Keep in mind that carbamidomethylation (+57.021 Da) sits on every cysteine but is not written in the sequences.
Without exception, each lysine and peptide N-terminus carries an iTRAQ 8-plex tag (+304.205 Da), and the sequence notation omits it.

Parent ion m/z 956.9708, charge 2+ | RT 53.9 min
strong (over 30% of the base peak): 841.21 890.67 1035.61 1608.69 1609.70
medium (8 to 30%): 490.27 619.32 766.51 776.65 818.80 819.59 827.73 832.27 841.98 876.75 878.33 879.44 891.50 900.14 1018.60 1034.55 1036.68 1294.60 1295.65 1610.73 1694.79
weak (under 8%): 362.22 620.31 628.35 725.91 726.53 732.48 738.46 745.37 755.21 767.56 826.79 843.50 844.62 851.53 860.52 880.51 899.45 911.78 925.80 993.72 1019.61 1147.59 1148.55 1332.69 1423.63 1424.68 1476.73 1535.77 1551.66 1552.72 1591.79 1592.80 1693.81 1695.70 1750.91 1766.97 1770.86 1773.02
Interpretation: GQEFLRPCGTTEVD (confidence 99%)
Mods: only the fixed ones | Mass error: -1.7 ppm | Bonds covered: 9 of 13 | Residues whose order the peaks leave open: P7-T10, T11-E12
Fragment ions: 490.27 -> b2 | 619.32 -> b3 | 620.31 -> b3 M+1 | 725.91 -> b10(2+) | 738.46 -> a4 | 766.51 -> b4 | 767.56 -> b4 M+1 | 776.65 -> y13(2+) or b11(2+) | 841.21 -> b12(2+) | 851.53 -> a5 | 878.33 -> y8 | 879.44 -> b5 | 880.51 -> b5 M+1 | 890.67 -> b13(2+) | 1018.60 -> b6-NH3 | 1019.61 -> b6-NH3 M+1 | 1034.55 -> y9 | 1035.61 -> b6 | 1036.68 -> b6 M+1 | 1147.59 -> y10 | 1148.55 -> y10 M+1 | 1294.60 -> y11 | 1295.65 -> y11 M+1 | 1332.69 -> b9-NH3 | 1423.63 -> y12 | 1424.68 -> y12 M+1 | 1551.66 -> y13 | 1552.72 -> y13 M+1

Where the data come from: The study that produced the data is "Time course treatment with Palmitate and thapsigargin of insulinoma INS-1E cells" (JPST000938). Biological source: Rattus rattus. Experimental condition: material: INS-1E insulinoma cells; strain: INS-1E. Cleavage enzyme: trypsin. Precursors were fragmented using CID; instrument: LTQ Orbitrap Velos. Expect fragment mass errors of up to 0.5 m/z.